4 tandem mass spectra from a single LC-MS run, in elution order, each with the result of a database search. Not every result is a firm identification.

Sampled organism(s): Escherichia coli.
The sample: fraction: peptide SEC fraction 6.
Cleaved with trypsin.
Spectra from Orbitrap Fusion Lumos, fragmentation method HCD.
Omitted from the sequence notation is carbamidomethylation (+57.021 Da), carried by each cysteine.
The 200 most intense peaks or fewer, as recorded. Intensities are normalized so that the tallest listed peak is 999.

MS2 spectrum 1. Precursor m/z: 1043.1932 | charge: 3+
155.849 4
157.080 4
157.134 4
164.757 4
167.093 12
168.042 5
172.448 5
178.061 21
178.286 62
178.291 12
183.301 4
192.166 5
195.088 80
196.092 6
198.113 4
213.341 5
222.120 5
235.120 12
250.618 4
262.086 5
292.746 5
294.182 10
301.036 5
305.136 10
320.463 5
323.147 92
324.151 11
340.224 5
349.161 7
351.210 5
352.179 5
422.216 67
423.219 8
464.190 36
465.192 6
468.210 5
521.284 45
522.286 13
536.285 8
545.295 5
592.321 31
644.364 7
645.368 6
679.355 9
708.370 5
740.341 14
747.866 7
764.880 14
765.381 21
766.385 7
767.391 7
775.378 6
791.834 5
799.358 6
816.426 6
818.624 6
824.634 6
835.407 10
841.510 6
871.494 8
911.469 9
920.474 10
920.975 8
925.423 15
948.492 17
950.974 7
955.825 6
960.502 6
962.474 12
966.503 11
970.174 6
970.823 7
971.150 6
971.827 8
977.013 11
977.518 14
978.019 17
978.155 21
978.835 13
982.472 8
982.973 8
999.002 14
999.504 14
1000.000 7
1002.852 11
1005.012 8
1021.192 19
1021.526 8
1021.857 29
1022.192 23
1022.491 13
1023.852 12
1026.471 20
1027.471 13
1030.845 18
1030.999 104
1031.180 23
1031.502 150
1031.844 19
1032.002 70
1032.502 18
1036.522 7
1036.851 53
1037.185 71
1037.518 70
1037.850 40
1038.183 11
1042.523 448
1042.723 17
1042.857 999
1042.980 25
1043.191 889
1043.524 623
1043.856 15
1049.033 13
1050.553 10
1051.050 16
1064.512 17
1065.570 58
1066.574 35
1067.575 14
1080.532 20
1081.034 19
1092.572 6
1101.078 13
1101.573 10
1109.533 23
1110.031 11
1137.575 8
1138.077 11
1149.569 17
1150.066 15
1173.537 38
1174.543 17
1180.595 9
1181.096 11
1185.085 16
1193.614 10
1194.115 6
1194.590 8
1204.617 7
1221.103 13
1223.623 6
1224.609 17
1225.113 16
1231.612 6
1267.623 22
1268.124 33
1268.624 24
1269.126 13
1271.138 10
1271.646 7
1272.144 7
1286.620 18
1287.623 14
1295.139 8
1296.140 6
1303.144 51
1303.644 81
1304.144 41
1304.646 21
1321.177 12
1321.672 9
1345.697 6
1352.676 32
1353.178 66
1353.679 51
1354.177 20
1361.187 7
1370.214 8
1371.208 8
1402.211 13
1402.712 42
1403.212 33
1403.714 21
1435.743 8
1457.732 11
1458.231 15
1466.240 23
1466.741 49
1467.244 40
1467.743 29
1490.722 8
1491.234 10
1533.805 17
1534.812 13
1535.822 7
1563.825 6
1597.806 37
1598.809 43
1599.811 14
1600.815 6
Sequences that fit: {"GHQVVASSSLVPHNDPTLLFTNAGM[+15.9949]NQFK isolated at M+2": 0.99}
Monoisotopic mass: 3124.5400 Da
Bonds covered: 19 of 28
Organism: Escherichia coli
Residues whose order the peaks leave open: G1-H2, S9-L10, H13-D15, P16-L18, N22-A23, G24-M25, F28-K29
Peak annotations: 167.09 (a2), 195.09 (b2), 196.09 (b2 M+1), 235.12 (int. PH), 262.09 (int. M[+15.9949]N), 294.18 (y2), 305.14 (b3-H2O), 323.15 (b3), 324.15 (b3 M+1), 349.16 (int. PHN), 422.22 (b4), 423.22 (b4 M+1), 464.19 (int. PHND), 465.19 (int. PHND M+1), 521.28 (b5), 522.29 (b5 M+1), 536.29 (y4), 592.32 (b6), 679.36 (b7), 740.34 (y6), 764.88 (b15²⁺), 765.38 (b15²⁺ M+1), 835.41 (b9-H2O), 911.47 (b18-H2O²⁺), 920.47 (b18²⁺), 920.98 (b18²⁺ M+1), 925.42 (y8), 948.49 (b10-H2O), 962.47 (y9-CH4SO), 966.50 (b10), 977.01 (b19²⁺), 977.52 (b19²⁺ M+1), 978.02 (b19²⁺ M+2), 982.47 (y17²⁺), 982.97 (y17²⁺ M+1), 999.00 (y18-CH4SO²⁺), 999.50 (y18-CH4SO²⁺ M+1), 1000.00 (y18-CH4SO²⁺ M+2), 1021.19 (precursor-CH4SO³⁺), 1021.53 (precursor-CH4SO³⁺ M+1), 1021.86 (precursor-CH4SO³⁺ M+2), 1022.19 (precursor-CH4SO³⁺ M+3), 1022.49 (y18-NH3²⁺), 1026.47 (y9), 1027.47 (y9 M+1), 1031.00 (y18²⁺), 1031.50 (y18²⁺ M+1), 1032.00 (y18²⁺ M+2), 1032.50 (y18²⁺ M+3), 1036.52 (precursor-H2O³⁺), 1036.85 (precursor-NH3³⁺), 1037.19 (precursor-NH3³⁺ M+1), 1037.52 (precursor-NH3³⁺ M+2), 1037.85 (precursor-NH3³⁺ M+3), 1042.52 (precursor³⁺), 1042.86 (precursor³⁺ M+1), 1043.19 (precursor³⁺ M+2), 1043.52 (precursor³⁺ M+3), 1050.55 (b20²⁺), 1051.05 (b20²⁺ M+1), 1065.57 (b11), 1066.57 (b11 M+1), 1067.58 (b11 M+2), 1080.53 (y19²⁺), 1081.03 (y19²⁺ M+1), 1101.08 (b21²⁺), 1101.57 (b21²⁺ M+1), 1109.53 (y10-CH4SO), 1173.54 (y10), 1174.54 (y10 M+1), 1180.60 (y21²⁺), 1181.10 (y21²⁺ M+1), 1193.61 (b23²⁺), 1194.12 (b23²⁺ M+1), 1267.62 (y23²⁺), 1268.12 (y23²⁺ M+1), 1268.62 (y23²⁺ M+2), 1269.13 (y23²⁺ M+3), 1271.14 (y24-CH4SO²⁺), 1271.65 (y24-CH4SO²⁺ M+1), 1272.14 (y24-CH4SO²⁺ M+2), 1286.62 (y11), 1287.62 (y11 M+1), 1303.14 (y24²⁺), 1303.64 (y24²⁺ M+1), 1304.14 (y24²⁺ M+2), 1304.65 (y24²⁺ M+3), 1352.68 (b26²⁺), 1353.18 (b26²⁺ M+1), 1353.68 (b26²⁺ M+2), 1354.18 (b26²⁺ M+3), 1370.21 (y26-CH4SO²⁺), 1402.21 (y26²⁺), 1402.71 (y26²⁺ M+1), 1403.21 (y26²⁺ M+2), 1403.71 (y26²⁺ M+3), 1457.73 (y27-NH3²⁺), 1458.23 (y27-NH3²⁺ M+1), 1466.24 (y27²⁺), 1466.74 (y27²⁺ M+1), 1467.24 (y27²⁺ M+2), 1467.74 (y27²⁺ M+3), 1533.81 (y14-CH4SO), 1534.81 (y14-CH4SO M+1), 1535.82 (y14-CH4SO M+2), 1597.81 (y14), 1598.81 (y14 M+1), 1599.81 (y14 M+2), 1600.82 (y14 M+3)

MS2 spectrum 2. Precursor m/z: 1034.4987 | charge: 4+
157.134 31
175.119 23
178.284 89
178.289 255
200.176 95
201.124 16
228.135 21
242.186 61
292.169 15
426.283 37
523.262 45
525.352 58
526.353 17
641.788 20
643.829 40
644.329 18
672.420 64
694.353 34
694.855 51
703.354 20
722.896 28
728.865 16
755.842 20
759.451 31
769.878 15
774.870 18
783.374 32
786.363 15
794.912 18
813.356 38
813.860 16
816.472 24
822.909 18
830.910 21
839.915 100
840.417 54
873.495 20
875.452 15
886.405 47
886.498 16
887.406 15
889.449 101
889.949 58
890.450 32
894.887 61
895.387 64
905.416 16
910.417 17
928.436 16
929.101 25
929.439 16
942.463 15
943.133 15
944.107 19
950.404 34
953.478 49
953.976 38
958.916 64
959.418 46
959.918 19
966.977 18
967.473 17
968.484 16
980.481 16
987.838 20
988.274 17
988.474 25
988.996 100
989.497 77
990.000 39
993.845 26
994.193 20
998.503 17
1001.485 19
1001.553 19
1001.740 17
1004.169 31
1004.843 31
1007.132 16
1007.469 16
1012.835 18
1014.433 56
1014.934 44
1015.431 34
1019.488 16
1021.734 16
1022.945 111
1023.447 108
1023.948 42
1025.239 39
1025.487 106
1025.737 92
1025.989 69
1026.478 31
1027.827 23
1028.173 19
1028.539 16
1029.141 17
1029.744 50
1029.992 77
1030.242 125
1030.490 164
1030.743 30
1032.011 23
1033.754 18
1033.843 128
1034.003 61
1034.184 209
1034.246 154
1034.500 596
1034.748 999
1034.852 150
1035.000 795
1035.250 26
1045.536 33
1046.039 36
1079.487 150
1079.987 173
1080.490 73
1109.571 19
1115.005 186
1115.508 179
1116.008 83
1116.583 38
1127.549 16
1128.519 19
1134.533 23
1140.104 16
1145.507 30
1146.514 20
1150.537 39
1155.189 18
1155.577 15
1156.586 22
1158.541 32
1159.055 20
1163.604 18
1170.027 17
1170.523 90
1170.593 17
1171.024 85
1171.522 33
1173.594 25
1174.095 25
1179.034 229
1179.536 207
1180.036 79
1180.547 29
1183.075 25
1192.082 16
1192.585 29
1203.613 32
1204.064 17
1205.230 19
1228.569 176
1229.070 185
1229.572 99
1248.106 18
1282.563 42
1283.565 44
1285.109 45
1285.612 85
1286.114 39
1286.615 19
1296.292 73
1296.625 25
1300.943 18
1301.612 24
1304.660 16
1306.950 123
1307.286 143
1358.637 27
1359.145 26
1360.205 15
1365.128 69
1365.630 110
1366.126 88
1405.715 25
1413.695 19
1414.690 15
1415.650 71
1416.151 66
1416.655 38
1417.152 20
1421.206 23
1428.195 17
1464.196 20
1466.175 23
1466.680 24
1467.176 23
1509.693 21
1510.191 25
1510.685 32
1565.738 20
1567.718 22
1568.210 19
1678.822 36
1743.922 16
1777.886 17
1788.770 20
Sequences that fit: {"RAVVVFSGGQDSTTCLVQALQQYDEVHCVTFDYGQR isolated at M+1": 0.99}
Monoisotopic mass: 4132.9371 Da
Bonds covered: 26 of 35
Organism: Escherichia coli
Residues whose order the peaks leave open: R1-V4, E25-V26, C28-V29, T30-D32, Y33-Q35
Peak annotations: 175.12 (y1), 201.12 (int. VT), 228.14 (int. VQ), 426.28 (b4), 523.26 (y4), 525.35 (b5), 526.35 (b5 M+1), 641.79 (y10²⁺), 643.83 (b13-H2O²⁺), 644.33 (b13-H2O²⁺ M+1), 672.42 (b6), 694.35 (b14-H2O²⁺), 694.86 (b14-H2O²⁺ M+1), 703.35 (b14²⁺), 755.84 (y12²⁺), 759.45 (b7), 783.37 (b15²⁺), 786.36 (y19³⁺), 813.36 (y13²⁺), 813.86 (y13²⁺ M+1), 816.47 (b8), 830.91 (b16-H2O²⁺), 839.92 (b16²⁺), 840.42 (b16²⁺ M+1), 873.50 (b9), 886.41 (y7), 887.41 (y7 M+1), 889.45 (b17²⁺), 889.95 (b17²⁺ M+1), 890.45 (b17²⁺ M+2), 894.89 (y14²⁺), 895.39 (y14²⁺ M+1), 910.42 (y22³⁺), 944.11 (y23³⁺), 950.40 (y15-NH3²⁺), 953.48 (b18²⁺), 953.98 (b18²⁺ M+1), 958.92 (y15²⁺), 959.42 (y15²⁺ M+1), 959.92 (y15²⁺ M+2), 980.48 (b19-NH3²⁺), 989.00 (b19²⁺), 989.50 (b19²⁺ M+1), 990.00 (b19²⁺ M+2), 1001.55 (b10), 1014.43 (y16-NH3²⁺), 1014.93 (y16-NH3²⁺ M+1), 1015.43 (y16-NH3²⁺ M+2), 1022.95 (y16²⁺), 1023.45 (y16²⁺ M+1), 1023.95 (y16²⁺ M+2), 1029.74 (precursor-H2O⁴⁺), 1029.99 (precursor-NH3⁴⁺), 1030.24 (precursor-NH3⁴⁺ M+1), 1030.49 (precursor-NH3⁴⁺ M+2), 1030.74 (precursor-NH3⁴⁺ M+3), 1034.25 (precursor⁴⁺), 1034.50 (precursor⁴⁺ M+1), 1034.75 (precursor⁴⁺ M+2), 1035.00 (precursor⁴⁺ M+3), 1045.54 (b20²⁺), 1046.04 (b20²⁺ M+1), 1079.49 (y17²⁺), 1079.99 (y17²⁺ M+1), 1080.49 (y17²⁺ M+2), 1109.57 (b21²⁺), 1115.01 (y18²⁺), 1115.51 (y18²⁺ M+1), 1116.01 (y18²⁺ M+2), 1116.58 (b11), 1145.51 (y9), 1146.51 (y9 M+1), 1170.03 (y19-H2O²⁺), 1170.52 (y19-NH3²⁺), 1171.02 (y19-NH3²⁺ M+1), 1171.52 (y19-NH3²⁺ M+2), 1173.59 (b22²⁺), 1174.10 (b22²⁺ M+1), 1179.03 (y19²⁺), 1179.54 (y19²⁺ M+1), 1180.04 (y19²⁺ M+2), 1180.55 (y19²⁺ M+3), 1203.61 (b12), 1228.57 (y20²⁺), 1229.07 (y20²⁺ M+1), 1229.57 (y20²⁺ M+2), 1282.56 (y10), 1283.57 (y10 M+1), 1285.11 (y21²⁺), 1285.61 (y21²⁺ M+1), 1286.11 (y21²⁺ M+2), 1286.62 (y21²⁺ M+3), 1304.66 (b13), 1365.13 (y22²⁺), 1365.63 (y22²⁺ M+1), 1366.13 (y22²⁺ M+2), 1405.72 (b14), 1415.65 (y23²⁺), 1416.15 (y23²⁺ M+1), 1416.66 (y23²⁺ M+2), 1417.15 (y23²⁺ M+3), 1466.18 (y24²⁺), 1466.68 (y24²⁺ M+1), 1467.18 (y24²⁺ M+2), 1509.69 (y25²⁺), 1510.19 (y25²⁺ M+1), 1510.69 (y25²⁺ M+2), 1565.74 (b15), 1678.82 (b16), 1777.89 (b17), 1788.77 (y14)

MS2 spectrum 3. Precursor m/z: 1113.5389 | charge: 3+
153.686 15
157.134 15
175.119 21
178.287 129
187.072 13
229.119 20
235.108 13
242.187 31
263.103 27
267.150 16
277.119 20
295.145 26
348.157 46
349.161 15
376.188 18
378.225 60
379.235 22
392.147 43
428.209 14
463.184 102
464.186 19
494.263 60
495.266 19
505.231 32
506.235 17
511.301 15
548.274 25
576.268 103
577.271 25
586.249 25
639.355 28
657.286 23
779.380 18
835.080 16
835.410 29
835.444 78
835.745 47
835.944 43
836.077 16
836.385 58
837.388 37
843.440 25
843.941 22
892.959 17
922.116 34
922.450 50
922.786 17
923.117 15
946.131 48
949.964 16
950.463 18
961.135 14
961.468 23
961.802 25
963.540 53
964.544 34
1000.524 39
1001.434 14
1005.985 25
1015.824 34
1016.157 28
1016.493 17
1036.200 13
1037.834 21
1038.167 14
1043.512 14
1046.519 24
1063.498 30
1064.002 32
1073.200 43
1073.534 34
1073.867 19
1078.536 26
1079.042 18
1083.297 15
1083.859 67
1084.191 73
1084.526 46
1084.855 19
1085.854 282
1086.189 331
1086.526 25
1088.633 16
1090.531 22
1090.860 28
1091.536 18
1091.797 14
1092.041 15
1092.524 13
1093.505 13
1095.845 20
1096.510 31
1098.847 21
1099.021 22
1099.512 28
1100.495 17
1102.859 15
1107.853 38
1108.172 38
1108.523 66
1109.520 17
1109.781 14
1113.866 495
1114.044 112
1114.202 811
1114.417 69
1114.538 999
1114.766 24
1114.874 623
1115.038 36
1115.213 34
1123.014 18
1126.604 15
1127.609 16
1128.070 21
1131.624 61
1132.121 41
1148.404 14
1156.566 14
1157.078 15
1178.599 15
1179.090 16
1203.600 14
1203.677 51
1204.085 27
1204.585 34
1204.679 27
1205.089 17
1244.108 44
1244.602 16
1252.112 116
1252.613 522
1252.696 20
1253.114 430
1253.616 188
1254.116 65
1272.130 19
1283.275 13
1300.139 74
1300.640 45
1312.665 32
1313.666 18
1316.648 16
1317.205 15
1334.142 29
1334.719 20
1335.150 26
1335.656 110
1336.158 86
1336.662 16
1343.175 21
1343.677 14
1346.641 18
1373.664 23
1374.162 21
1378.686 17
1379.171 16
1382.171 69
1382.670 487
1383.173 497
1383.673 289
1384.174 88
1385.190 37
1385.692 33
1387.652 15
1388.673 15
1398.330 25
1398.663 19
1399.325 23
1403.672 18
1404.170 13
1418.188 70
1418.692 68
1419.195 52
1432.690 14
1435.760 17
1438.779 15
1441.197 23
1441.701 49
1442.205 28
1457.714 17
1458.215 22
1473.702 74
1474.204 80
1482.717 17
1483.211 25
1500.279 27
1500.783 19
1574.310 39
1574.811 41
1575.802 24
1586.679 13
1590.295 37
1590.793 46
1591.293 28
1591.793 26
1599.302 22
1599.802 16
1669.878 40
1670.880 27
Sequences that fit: {"IDFEAPYPPLAN[+0.9840]GGFICYGEYPNIQHNLK": 0.55}
Peak annotations: 229.12 (b2), 242.19 (y2-H2O), 376.19 (b3), 505.23 (b4), 506.24 (b4 M+1), 511.30 (y4), 548.27 (a5), 576.27 (b5), 577.27 (b5 M+1), 639.36 (y5), 836.39 (b7), 837.39 (b7 M+1), 963.54 (y8), 964.54 (y8 M+1), 1107.85 (precursor-NH3³⁺), 1126.60 (y9), 1127.61 (y9 M+1), 1252.11 (y22²⁺), 1312.67 (y11), 1313.67 (y11 M+1), 1373.66 (y24-NH3²⁺), 1374.16 (y24-NH3²⁺ M+1), 1382.17 (y24²⁺), 1457.71 (y12-H2O), 1473.70 (y26-NH3²⁺), 1474.20 (y26-NH3²⁺ M+1)

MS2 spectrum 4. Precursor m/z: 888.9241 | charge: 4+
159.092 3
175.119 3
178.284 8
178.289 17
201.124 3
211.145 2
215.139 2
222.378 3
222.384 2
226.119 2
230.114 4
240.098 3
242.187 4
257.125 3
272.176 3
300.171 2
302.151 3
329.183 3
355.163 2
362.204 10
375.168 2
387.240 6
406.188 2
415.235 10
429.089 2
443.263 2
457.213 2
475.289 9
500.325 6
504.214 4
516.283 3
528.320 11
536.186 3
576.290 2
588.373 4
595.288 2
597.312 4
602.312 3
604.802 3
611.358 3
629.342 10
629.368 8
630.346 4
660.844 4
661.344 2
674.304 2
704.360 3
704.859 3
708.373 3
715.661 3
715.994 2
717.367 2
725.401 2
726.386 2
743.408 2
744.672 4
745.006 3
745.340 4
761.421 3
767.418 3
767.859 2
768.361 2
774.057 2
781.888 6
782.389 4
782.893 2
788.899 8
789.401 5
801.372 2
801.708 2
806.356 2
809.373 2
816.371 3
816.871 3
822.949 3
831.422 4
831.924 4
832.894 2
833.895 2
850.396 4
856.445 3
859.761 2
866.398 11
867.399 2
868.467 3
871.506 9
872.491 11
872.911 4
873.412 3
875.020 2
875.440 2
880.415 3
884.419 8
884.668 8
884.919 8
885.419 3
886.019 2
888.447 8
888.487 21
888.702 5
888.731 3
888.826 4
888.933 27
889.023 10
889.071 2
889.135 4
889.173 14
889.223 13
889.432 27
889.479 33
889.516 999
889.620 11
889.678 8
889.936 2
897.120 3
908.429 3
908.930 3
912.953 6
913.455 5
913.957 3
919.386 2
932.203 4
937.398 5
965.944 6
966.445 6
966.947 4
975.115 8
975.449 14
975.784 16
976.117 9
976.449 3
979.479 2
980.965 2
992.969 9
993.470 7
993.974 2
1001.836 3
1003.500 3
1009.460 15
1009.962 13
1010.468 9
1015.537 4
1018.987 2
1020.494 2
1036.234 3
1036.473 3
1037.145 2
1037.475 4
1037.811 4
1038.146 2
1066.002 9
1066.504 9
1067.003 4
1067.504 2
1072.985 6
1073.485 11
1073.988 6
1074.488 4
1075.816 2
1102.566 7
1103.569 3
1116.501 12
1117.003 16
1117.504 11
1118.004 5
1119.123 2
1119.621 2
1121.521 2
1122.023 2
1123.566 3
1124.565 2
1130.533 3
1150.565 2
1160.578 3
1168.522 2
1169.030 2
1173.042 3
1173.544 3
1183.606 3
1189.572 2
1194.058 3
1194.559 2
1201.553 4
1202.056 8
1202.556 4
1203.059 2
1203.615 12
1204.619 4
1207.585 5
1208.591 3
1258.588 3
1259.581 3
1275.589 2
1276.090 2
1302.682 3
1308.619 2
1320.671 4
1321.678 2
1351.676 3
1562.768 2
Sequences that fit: {"KNSIWPYNFGLSCCYVEMVTSFTAVHDVAR isolated at M+1": 0.99}
Monoisotopic mass: 3550.6472 Da
Bonds covered: 20 of 29
Organism: Escherichia coli
Residues whose order the peaks leave open: K1-I4, P6-N8, A24-V25, H26-A29
Peak annotations: 159.09 (immonium W), 175.12 (y1), 226.12 (b2-NH3), 375.17 (int. PYN), 443.26 (b4), 597.31 (y5), 602.31 (y11²⁺), 629.34 (b5), 630.35 (b5 M+1), 660.84 (b11²⁺), 661.34 (b11²⁺ M+1), 704.36 (b12²⁺), 704.86 (b12²⁺ M+1), 715.66 (y18³⁺), 715.99 (y18³⁺ M+1), 717.37 (y13²⁺), 744.67 (y19³⁺), 745.01 (y19³⁺ M+1), 745.34 (y19³⁺ M+2), 767.42 (y7), 781.89 (y14²⁺), 782.39 (y14²⁺ M+1), 782.89 (y14²⁺ M+2), 801.37 (y21³⁺), 801.71 (y21³⁺ M+1), 831.42 (y15²⁺), 831.92 (y15²⁺ M+1), 850.40 (y22³⁺), 868.47 (y8), 884.42 (precursor-NH3⁴⁺), 884.67 (precursor-NH3⁴⁺ M+1), 884.92 (precursor-NH3⁴⁺ M+2), 912.95 (y16²⁺), 913.46 (y16²⁺ M+1), 913.96 (y16²⁺ M+2), 975.12 (y25³⁺), 975.45 (y25³⁺ M+1), 975.78 (y25³⁺ M+2), 976.12 (y25³⁺ M+3), 992.97 (y17²⁺), 993.47 (y17²⁺ M+1), 993.97 (y17²⁺ M+2), 1003.50 (b8), 1015.54 (y9), 1037.15 (y26³⁺), 1037.48 (y26³⁺ M+1), 1037.81 (y26³⁺ M+2), 1038.15 (y26³⁺ M+3), 1072.99 (y18²⁺), 1073.49 (y18²⁺ M+1), 1073.99 (y18²⁺ M+2), 1074.49 (y18²⁺ M+3), 1102.57 (y10), 1103.57 (y10 M+1), 1116.50 (y19²⁺), 1117.00 (y19²⁺ M+1), 1117.50 (y19²⁺ M+2), 1118.00 (y19²⁺ M+3), 1150.57 (b9), 1173.04 (y20²⁺), 1173.54 (y20²⁺ M+1), 1189.57 (b10-H2O), 1201.55 (y21²⁺), 1202.06 (y21²⁺ M+1), 1202.56 (y21²⁺ M+2), 1203.06 (y21²⁺ M+3), 1203.62 (y11), 1204.62 (y11 M+1), 1207.59 (b10), 1208.59 (b10 M+1), 1302.68 (y12), 1320.67 (b11), 1321.68 (b11 M+1), 1562.77 (y14)